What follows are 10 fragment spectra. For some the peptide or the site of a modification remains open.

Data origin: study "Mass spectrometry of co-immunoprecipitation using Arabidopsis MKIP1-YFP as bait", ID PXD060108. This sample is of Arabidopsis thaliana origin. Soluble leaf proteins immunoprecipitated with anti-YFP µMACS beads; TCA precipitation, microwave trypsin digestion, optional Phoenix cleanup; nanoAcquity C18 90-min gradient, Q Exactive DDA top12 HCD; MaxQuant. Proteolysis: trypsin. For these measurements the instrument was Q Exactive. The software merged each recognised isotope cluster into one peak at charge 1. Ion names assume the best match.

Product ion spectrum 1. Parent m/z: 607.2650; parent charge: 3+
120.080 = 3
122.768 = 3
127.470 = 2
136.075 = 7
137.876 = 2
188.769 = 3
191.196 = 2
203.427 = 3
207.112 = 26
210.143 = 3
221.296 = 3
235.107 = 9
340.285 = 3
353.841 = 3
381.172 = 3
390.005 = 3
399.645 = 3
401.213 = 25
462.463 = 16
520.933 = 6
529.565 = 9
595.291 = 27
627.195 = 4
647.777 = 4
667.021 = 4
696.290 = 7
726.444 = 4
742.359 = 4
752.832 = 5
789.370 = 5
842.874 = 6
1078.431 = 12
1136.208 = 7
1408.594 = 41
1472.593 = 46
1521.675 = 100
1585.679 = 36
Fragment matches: F immonium (120.080) | Y immonium (136.075) | a2 (207.112) | b2 (235.107) | y3 (401.213) | y5 (595.291) | y6 (742.359) | b9 (1078.431) | y12-CH4SO (1408.594) | y12 (1472.593) | y13-CH4SO (1521.675) | y13 (1585.679)
Peptide candidates:
1) AYLNFM(ox)GNEFGHPER and a sodium ion in place of a proton (+21.982 Da), position not fixed by the fragments - 40%
Neutral mass: 1818.773 Da

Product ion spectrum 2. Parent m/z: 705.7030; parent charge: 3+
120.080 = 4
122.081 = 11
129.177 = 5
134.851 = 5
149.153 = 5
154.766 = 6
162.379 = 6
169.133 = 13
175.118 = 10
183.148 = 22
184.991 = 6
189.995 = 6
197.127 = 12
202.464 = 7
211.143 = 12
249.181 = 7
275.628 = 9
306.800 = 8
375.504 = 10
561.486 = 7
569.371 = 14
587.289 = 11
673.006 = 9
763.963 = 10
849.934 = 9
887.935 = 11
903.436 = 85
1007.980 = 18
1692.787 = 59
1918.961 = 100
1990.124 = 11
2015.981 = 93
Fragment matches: F immonium (120.080) | a2 (169.133) | y1 (175.118) | PI-CO internal (183.148) | b2 (197.127) | PI internal (211.143) | y5 (569.371) | y16++ (903.436) | y15 (1692.787) | y17 (1918.961)
Peptide candidates:
1) VPIICTGNDFSTLYAPLIR + a sodium ion in place of a proton (+21.982 Da) (site open) - 35%
Neutral mass: 2114.087 Da

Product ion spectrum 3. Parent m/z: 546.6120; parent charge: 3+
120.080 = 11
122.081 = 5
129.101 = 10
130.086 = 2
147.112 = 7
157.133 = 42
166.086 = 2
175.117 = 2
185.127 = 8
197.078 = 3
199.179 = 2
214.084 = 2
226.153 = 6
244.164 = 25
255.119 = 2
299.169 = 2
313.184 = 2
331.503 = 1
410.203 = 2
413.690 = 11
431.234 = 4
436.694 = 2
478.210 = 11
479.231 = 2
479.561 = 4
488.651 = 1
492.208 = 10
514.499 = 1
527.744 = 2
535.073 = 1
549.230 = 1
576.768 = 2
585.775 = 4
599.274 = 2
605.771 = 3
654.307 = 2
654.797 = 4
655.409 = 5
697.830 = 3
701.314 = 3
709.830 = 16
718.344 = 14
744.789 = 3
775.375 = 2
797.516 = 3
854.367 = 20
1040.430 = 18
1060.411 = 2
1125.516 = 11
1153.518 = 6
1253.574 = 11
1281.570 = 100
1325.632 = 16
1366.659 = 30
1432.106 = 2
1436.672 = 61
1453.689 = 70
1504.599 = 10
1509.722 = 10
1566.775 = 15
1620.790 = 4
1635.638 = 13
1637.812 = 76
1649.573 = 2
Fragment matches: F immonium (120.080) | y1-H2O (129.101) | y1-NH3 (130.086) | y1 (147.112) | a2 (157.133) | b2 (185.127) | y2-H2O (226.153) | y2 (244.164) | GIQ internal (299.169) | b3 (313.184) | b4-NH3 (410.203) | y6 (655.409) | y12-H2O++ (718.344) | y13-NH3++ (775.375) | b7 (854.367) | b9 (1040.430) | a10 (1125.516) | b10 (1153.518) | a11 (1253.574) | b11 (1281.570) | y11 (1325.632) | y12-NH3 (1436.672) | y12 (1453.689) | y13 (1566.775) | p (1637.812)
Peptide candidates:
1) AIQNLFEEGIQLPK plus a calcium ion in place of two protons (+37.947 Da), site not determined - 90%
Neutral mass: 1636.814 Da

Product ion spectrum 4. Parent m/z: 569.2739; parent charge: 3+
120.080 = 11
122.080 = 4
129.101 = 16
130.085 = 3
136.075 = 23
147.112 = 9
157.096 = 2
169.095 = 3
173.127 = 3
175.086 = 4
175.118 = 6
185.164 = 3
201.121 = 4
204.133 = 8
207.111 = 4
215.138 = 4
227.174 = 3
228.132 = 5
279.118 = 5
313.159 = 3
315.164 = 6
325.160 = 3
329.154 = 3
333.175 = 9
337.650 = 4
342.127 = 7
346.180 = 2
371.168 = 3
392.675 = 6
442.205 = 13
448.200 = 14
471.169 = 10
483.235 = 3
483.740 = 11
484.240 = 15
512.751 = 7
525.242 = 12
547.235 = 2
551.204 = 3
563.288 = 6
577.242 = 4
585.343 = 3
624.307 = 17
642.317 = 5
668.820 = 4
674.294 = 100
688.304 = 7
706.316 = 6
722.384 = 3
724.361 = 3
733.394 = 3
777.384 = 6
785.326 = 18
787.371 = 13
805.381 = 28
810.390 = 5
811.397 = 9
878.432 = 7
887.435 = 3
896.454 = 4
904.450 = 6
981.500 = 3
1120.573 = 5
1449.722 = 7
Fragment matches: y1-H2O (129.101) | y1-NH3 (130.085) | Y immonium (136.075) | y1 (147.112) | PA internal (169.095) | y2 (204.133) | VQ internal (228.132) | y3-H2O (315.164) | y3 (333.175) | y6++ (337.650) | PED internal (342.127) | PAW(ox) internal (371.168) | y7-H2O++ (392.675) | y8-H2O++ (442.205) | y4 (448.200) | PEDE internal (471.169) | y5 (577.242) | b6-H2O (624.307) | b6 (642.317) | y6 (674.294) | PAW(ox)ATY internal (706.316) | a7 (777.384) | y7-NH3 (785.326) | b7-H2O (787.371) | b7 (805.381) | b8 (904.450)
Peptide candidates:
1) VPAW(ox)ATYVQPEDEGK - 65%
Neutral mass: 1704.800 Da

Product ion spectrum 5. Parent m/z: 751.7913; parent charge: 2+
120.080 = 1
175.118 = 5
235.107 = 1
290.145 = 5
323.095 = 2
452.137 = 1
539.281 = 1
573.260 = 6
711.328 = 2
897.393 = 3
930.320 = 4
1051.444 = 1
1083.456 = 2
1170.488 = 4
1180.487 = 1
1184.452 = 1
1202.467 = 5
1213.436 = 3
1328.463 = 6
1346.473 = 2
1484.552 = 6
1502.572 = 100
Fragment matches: y1 (175.118) | y2 (290.145) | b4 (452.137) | y5 (573.260) | b7 (930.320) | y8 (1051.444) | y9-H2O (1184.452) | y9 (1202.467) | b10 (1213.436) | b11 (1328.463) | p (1502.572)
Peptide candidates:
1) ANDEYWEPGEDR and a sodium ion in place of a proton (+21.982 Da), position not fixed by the fragments - 40%
Neutral mass: 1501.568 Da

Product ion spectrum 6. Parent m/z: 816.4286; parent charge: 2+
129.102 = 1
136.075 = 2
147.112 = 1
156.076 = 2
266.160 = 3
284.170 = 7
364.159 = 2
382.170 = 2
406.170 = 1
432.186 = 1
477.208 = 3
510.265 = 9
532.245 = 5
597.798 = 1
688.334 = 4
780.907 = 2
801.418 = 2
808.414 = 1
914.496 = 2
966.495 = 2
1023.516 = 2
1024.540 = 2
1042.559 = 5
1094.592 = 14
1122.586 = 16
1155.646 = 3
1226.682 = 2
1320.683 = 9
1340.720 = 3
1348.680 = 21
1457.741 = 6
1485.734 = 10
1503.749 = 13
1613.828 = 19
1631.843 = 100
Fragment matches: none made
Peptide candidates: no confident match
Neutral mass: 1630.843 Da

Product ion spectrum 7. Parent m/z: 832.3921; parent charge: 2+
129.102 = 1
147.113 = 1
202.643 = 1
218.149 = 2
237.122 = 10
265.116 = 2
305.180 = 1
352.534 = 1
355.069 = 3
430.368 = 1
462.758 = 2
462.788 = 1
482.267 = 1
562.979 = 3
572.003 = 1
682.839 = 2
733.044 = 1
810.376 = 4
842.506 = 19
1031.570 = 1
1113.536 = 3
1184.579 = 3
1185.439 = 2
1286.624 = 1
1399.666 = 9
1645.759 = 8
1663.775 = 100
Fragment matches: y1-H2O (129.102) | y1 (147.113) | y2 (218.149) | a2 (237.122) | b2 (265.116) | y3 (305.180) | y11 (1113.536) | y12 (1184.579) | y14 (1399.666) | p (1663.775)
Peptide candidates:
1) TYNTAADSLLGETSAK, carrying a sodium ion in place of a proton (+21.982 Da) at an undetermined site - 40%
Neutral mass: 1662.770 Da

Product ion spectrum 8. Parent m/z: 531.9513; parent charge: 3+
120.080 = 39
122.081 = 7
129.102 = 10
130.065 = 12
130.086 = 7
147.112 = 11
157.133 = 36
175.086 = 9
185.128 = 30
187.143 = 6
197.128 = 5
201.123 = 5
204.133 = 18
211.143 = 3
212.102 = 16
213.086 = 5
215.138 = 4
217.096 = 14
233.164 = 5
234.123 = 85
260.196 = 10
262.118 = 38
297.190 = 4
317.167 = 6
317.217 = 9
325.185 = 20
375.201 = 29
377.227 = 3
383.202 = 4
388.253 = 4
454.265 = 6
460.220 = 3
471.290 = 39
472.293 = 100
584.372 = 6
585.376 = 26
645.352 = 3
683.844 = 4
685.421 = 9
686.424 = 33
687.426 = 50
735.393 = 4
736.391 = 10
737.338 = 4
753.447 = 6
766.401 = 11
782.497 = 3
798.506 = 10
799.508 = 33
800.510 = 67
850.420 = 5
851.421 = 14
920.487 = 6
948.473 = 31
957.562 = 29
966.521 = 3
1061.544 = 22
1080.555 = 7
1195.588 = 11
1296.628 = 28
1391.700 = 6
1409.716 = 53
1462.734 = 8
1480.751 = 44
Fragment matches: none made
Peptide candidates: no confident match
Neutral mass: 1592.832 Da

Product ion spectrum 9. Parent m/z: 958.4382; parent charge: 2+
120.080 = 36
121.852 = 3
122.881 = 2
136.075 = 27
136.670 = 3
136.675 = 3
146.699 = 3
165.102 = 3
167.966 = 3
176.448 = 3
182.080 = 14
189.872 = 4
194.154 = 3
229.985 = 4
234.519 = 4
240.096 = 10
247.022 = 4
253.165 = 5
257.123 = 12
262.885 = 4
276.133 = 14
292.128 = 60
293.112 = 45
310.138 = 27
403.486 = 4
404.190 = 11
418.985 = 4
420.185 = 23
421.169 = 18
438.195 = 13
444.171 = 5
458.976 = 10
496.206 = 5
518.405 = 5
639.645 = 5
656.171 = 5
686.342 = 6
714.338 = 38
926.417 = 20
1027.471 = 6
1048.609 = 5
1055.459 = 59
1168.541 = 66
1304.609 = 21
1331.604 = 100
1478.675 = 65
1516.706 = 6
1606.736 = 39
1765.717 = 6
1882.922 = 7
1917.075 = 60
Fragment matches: F immonium (120.080) | Y immonium (136.075) | y1 (182.080) | b2-NH3 (253.165) | QQ internal (257.123) | FQ internal (276.133) | y2-H2O (292.128) | y2-NH3 (293.112) | y2 (310.138) | FQQ internal (404.190) | y3-H2O (420.185) | y3-NH3 (421.169) | y3 (438.195) | a6 (686.342) | b6 (714.338) | b8 (926.417) | a9 (1027.471) | b9 (1055.459) | b10 (1168.541) | b11 (1331.604) | b12 (1478.675) | b13 (1606.736)
Peptide candidates:
1) LREGEEPDELYFQQY - 99%
Modifications: none
Neutral mass: 1914.862 Da
Specificity: one end was not made by the enzyme

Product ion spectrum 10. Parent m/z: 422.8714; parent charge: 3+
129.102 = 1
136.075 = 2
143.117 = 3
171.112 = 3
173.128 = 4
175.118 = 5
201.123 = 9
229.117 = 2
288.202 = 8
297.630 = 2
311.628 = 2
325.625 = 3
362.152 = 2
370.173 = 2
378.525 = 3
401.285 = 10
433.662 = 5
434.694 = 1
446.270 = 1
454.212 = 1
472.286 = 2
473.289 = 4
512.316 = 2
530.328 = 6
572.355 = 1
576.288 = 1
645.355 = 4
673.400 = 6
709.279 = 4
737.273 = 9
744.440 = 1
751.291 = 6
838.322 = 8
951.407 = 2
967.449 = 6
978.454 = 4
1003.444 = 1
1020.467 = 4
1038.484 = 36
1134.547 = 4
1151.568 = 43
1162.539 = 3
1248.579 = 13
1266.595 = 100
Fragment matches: AV-CO internal (143.117) | AV internal (171.112) | y1 (175.118) | a2 (201.123) | b2 (229.117) | y2 (288.202) | y3 (401.285) | y7++ (434.694) | y4-H2O (512.316) | y4 (530.328) | y10++ (576.288) | a7 (709.279) | b7 (737.273) | y8 (967.449) | y9-H2O (1020.467) | y9 (1038.484) | y10-NH3 (1134.547) | y10 (1151.568) | p (1266.595)
Peptide candidates:
1) DLAVEGNEIIR + a calcium ion in place of two protons (+37.947 Da) (site open) - 90%
Neutral mass: 1265.592 Da